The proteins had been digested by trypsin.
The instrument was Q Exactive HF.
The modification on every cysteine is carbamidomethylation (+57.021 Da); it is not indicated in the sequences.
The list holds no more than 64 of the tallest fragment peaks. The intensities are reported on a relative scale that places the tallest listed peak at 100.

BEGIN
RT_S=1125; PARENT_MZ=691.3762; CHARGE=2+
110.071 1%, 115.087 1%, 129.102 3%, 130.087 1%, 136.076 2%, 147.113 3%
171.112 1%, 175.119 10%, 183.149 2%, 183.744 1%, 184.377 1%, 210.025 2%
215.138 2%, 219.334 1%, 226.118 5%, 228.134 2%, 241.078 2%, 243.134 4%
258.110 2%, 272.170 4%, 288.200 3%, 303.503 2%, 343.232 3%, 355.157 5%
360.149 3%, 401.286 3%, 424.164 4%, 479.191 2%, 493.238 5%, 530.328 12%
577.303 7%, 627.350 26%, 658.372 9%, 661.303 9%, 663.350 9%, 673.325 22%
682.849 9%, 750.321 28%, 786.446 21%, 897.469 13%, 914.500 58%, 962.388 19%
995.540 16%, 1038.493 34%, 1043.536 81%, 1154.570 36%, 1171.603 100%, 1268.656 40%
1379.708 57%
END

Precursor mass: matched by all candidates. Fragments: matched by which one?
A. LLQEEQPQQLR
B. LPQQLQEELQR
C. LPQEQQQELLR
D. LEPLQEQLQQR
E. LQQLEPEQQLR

(C)

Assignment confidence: very strong
Annotated peaks: 175.12 (y(1)); 183.15 (a(2)); 215.14 (internal-EL-CO); 226.12 (internal-PQ); 243.13 (internal-EL); 258.11 (internal-QE); 288.20 (y(2)); 355.16 (internal-PQE); 401.29 (y(3)); 530.33 (y(4)); 577.30 (y(9)-H2O^2); 786.45 (y(6)); 897.47 (y(7)-NH3); 914.50 (y(7)); 1043.54 (y(8)); 1154.57 (y(9)-NH3); 1171.60 (y(9)); 1268.66 (y(10))